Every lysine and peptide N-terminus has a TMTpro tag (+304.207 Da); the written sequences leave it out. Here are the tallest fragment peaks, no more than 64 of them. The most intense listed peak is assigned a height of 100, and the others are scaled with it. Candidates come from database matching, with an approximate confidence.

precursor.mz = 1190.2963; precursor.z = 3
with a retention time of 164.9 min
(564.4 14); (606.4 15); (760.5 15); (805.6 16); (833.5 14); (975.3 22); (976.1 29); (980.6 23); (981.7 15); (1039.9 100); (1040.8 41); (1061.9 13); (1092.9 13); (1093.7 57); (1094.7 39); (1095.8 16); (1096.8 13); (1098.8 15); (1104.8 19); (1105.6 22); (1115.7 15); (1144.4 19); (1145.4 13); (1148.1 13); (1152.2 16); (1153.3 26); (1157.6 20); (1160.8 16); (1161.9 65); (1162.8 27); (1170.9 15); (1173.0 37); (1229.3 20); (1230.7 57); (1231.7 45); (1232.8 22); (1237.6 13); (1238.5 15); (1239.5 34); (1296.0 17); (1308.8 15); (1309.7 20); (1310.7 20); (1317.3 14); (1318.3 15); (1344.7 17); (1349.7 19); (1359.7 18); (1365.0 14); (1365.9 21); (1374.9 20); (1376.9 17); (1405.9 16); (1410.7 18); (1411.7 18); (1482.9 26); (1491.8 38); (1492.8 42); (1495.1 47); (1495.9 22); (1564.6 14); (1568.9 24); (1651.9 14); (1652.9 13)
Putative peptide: SVDLNFLPSVDPETVLQTGHELLSELQQR
Conf.: fairly confident, 90%
PTMs: only the fixed ones
Theoretical neutral mass: 3567.8745 Da
Precursor error: -2.1 ppm
Intensity explained: 35%
Bonds covered: 11 of 28
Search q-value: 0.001
Precursor neutral mass: 3567.867 Da
Order not shown by the fragments: S1-D3, L4-N5, P8-V10, P12-V15, L16-Q17, G19-H20, E21-L23, S24-R29
Matched peaks:
(564.4 14) unassigned; (606.4 15) b3; (760.5 15) y6; (805.6 16) a5; (833.5 14) b5; (975.3 22) unassigned; (976.1 29) unassigned; (980.6 23) b6; (981.7 15) b6 M+1; (1039.9 100) y18^2; (1040.8 41) unassigned; (1061.9 13) unassigned; (1092.9 13) unassigned; (1093.7 57) b7; (1094.7 39) b7 M+1; (1095.8 16) unassigned; (1096.8 13) unassigned; (1098.8 15) unassigned; (1104.8 19) unassigned; (1105.6 22) unassigned; (1115.7 15) y9; (1144.4 19) unassigned; (1145.4 13) unassigned; (1148.1 13) unassigned; (1152.2 16) unassigned; (1153.3 26) unassigned; (1157.6 20) unassigned; (1160.8 16) unassigned; (1161.9 65) unassigned; (1162.8 27) unassigned; (1170.9 15) unassigned; (1173.0 37) unassigned; (1229.3 20) unassigned; (1230.7 57) unassigned; (1231.7 45) unassigned; (1232.8 22) unassigned; (1237.6 13) unassigned; (1238.5 15) unassigned; (1239.5 34) unassigned; (1296.0 17) unassigned; (1308.8 15) unassigned; (1309.7 20) y11; (1310.7 20) y11 M+1; (1317.3 14) unassigned; (1318.3 15) unassigned; (1344.7 17) unassigned; (1349.7 19) unassigned; (1359.7 18) b10-NH3 or y24-H2O^2; (1365.0 14) unassigned; (1365.9 21) unassigned; (1374.9 20) unassigned; (1376.9 17) b10; (1405.9 16) unassigned; (1410.7 18) y12; (1411.7 18) y12 M+1; (1482.9 26) unassigned; (1491.8 38) b11; (1492.8 42) b11 M+1; (1495.1 47) unassigned; (1495.9 22) unassigned; (1564.6 14) unassigned; (1568.9 24) unassigned; (1651.9 14) y14; (1652.9 13) y14 M+1

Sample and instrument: The biological material was derived from Homo sapiens. Sample details: strain: HEK293T; material: cultured cells; extract: AHA-labelled newly synthesized proteins, streptavidin enrichment. The protease here was trypsin. Mass spectrometer Orbitrap Fusion Lumos, fragmentation CID. Low-resolution MS/MS; allow 0.5 m/z on fragment masses.